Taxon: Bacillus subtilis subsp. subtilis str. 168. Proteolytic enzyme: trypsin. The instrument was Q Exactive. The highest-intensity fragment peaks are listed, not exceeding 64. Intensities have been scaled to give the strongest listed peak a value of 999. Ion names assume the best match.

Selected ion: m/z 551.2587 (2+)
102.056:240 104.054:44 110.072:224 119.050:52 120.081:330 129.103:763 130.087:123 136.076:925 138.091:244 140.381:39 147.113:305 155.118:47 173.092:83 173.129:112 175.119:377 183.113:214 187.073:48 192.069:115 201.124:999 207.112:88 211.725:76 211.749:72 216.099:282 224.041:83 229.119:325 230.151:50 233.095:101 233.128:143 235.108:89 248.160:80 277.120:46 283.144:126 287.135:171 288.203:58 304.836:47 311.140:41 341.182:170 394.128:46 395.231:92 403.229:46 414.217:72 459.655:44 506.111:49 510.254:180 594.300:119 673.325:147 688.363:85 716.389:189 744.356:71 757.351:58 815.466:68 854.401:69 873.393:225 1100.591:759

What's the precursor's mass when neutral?
Mass (neutral) 1100.503 Da, computed as (m/z − 1.00728) × 2.

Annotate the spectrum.
147.113 -> y1 +K; 248.160 -> y2 +T; 395.231 -> y3 +F; 510.254 -> y4 +N(+0.98); 673.325 -> y5 +Y; 744.356 -> y6 +A; 873.393 -> y7 +E; 229.119 -> b2 +VE; 129.103 -> y1-H2O; 130.087 -> y1-NH3; 230.151 -> y2-H2O; 201.124 -> a2; 102.056 -> Imm-E; 120.081 -> Imm-F; 136.076 -> Imm-Y

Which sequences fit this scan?
VEEAYN(+0.98)FTK, probability 0.99

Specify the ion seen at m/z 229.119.
At m/z 229.119: b2, corresponding to the first 2 residues (VE), charge 1+.